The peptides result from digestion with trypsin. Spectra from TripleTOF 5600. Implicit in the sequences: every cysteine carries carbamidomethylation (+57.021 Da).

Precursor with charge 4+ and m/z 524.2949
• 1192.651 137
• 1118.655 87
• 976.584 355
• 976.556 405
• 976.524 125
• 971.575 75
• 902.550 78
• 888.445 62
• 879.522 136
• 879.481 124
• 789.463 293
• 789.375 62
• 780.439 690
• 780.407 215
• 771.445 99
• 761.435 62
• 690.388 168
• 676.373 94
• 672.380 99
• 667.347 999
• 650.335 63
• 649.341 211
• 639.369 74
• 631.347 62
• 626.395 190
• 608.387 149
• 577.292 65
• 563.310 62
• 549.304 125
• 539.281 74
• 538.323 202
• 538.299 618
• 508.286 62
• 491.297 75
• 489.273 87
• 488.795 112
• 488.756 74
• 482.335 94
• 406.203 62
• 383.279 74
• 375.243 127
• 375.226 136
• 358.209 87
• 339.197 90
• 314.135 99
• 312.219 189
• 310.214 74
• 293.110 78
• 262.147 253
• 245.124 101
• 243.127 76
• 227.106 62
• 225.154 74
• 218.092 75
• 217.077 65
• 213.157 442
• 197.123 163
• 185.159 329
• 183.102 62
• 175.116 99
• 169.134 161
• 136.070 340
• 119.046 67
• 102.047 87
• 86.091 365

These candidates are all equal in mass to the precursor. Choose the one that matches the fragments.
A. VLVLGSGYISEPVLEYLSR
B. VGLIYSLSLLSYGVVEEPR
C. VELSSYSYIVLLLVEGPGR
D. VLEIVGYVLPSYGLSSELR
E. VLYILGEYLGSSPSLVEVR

Answer A: VLVLGSGYISEPVLEYLSR. b and y ions with a match: 12 for A, 2 for B, 1 for C, 2 for D and 2 for E.

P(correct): 99%
Annotated peaks: 175.116: y1, 213.157: b2, 227.106: EP internal, 245.124: y2-17, 262.147: y2, 310.214: PVL internal, 314.135: SEP internal, 358.209: y3-17, 375.243: y3, 482.335: b5, 538.299: y4, 608.387: b7-18, 626.395: b7, 649.341: y5-18, 667.347: y5, 771.445: b8-18, 780.439: y6, 789.463: b8, 879.481: y7, 902.550: b9, 971.575: b10-18, 976.556: y8, 1192.651: y10